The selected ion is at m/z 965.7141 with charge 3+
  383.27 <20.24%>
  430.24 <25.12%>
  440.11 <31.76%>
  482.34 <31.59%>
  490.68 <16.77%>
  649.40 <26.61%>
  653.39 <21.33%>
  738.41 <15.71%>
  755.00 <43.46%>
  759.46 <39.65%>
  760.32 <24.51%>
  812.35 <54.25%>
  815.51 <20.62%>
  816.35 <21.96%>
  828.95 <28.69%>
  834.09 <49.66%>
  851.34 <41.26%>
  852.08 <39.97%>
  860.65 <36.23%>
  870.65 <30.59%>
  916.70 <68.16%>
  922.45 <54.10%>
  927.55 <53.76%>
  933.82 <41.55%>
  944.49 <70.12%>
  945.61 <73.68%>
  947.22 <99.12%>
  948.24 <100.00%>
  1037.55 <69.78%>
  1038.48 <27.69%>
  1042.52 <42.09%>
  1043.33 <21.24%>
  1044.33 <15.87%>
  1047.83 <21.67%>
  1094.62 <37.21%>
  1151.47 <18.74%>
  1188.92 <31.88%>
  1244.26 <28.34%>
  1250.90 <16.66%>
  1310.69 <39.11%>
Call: M(ox)KDEEYDD(cam)DDDNSNVDYYNVAHR (outside chance) or M(ox)KDEEYD(cam)DDDDNSNVDYYNVAHR (outside chance) or M(ox)KDEEYDDDDDNSNVD(cam)YYNVAHR (outside chance) or M(ox)KDEEYDDD(cam)DDNSNVDYYNVAHR (outside chance)
The fragments leave the site open.
Neutral mass: 2894.120 Da
Peak labels, assuming the first:
mz,ion
1037.55,y8
812.35,b6
922.45,y7
1042.52,y17^2
759.46,y6
1310.69,y21^2
1188.92,y19^2
482.34,y4
1244.26,y20-H2O^2
1038.48,y8+i
649.40,b5
760.32,y6+i
383.27,y3

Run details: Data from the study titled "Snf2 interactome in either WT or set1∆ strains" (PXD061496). Organism(s): Saccharomyces cerevisiae. Sample conditions: material: Snf2-GFP affinity purification; extract: GFP nanobody pull-down, in-gel trypsin digest. Peptides were produced with trypsin as the protease. MS instrument: Orbitrap Fusion. Fragment m/z values are accurate only to about 0.5.